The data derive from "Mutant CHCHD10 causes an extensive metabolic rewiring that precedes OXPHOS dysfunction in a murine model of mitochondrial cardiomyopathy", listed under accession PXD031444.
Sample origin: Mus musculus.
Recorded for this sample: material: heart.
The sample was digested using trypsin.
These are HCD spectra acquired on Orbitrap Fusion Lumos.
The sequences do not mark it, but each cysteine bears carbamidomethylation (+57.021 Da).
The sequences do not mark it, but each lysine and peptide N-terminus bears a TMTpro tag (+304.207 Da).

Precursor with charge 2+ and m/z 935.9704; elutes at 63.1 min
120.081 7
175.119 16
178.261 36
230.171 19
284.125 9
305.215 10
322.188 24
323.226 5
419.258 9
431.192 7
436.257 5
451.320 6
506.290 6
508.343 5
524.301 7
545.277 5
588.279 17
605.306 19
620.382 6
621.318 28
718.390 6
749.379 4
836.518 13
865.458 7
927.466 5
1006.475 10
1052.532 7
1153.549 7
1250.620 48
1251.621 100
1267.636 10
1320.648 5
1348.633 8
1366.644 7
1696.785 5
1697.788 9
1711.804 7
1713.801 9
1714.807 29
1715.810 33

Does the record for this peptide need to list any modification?
Yes, the peptide carries deamidation on N3.

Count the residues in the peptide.
Number of residues: 15.

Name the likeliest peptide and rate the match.
1) NSN[Deamidated]GAAGEFLPGEFR | 99%

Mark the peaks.
mz,ion
1250.620,y12
621.318,b3
322.188,y2
605.306,y5
588.279,y5-NH3
175.119,y1
1006.475,b8
305.215,whole tag
419.258,b1
284.125,PGE internal
120.081,imm F
1153.549,b9
431.192,PGEF internal
865.458,y7
506.290,b2
718.390,y6
749.379,b5

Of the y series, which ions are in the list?
y1, y2, y5, y6, y7 and y12.

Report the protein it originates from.
Ankyrin repeat domain-containing protein 1 (Ankrd1, Q9CR42), residues 15 to 29.

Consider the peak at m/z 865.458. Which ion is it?
m/z 865.458: y7, the last 7 residues (FLPGEFR), charge 1+.